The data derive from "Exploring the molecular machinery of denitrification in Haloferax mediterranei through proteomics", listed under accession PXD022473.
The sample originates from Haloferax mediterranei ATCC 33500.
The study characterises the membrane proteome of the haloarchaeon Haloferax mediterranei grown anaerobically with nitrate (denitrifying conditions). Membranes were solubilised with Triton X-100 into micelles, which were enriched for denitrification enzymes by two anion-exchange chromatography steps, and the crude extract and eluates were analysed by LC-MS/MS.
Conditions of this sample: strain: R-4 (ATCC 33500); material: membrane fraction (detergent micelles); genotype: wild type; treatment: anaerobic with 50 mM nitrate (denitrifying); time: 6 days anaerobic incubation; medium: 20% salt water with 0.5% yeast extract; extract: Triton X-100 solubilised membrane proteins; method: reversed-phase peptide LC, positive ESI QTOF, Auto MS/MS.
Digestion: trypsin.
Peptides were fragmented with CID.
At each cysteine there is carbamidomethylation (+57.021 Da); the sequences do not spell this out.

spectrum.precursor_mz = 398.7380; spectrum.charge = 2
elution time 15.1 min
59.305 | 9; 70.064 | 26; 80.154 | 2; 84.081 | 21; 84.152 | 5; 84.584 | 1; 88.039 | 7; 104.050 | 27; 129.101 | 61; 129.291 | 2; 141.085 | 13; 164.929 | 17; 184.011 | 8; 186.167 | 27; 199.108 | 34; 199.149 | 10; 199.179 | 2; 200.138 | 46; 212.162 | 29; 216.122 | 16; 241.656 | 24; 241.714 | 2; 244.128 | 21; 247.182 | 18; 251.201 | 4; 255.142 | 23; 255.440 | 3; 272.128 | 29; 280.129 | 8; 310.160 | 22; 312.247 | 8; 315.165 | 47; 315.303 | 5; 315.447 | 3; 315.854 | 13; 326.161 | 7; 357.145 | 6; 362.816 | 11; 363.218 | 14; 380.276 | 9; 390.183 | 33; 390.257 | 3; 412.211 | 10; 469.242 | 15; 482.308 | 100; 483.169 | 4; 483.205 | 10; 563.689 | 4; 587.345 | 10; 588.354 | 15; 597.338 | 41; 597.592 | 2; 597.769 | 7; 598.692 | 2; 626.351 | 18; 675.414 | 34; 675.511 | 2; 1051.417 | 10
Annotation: 482.308 [y(4)], 241.656 [y(4)++], 597.338 [y(5) +D], 363.218 [y(6)++ +K], 200.138 [b(2) +AK], 315.165 [b(3) +D], 412.211 [b(4) +P], 255.142 [y(2)-NH3], 70.064 [imm(P)], 84.081 [imm(K-NH3)], 88.039 [imm(D)]
Peptide: AKDPIPR
Confidence: 0.95
Not ruled out: none found
Share of listed intensity explained: 38%
Bonds covered: 4 of 6
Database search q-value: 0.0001
Protein match: 2-oxo acid dehydrogenase (pdhA1, I3R8Q6)
Location: 283-289
Taxon: Haloferax mediterranei
Precursor neutral mass: 795.461 Da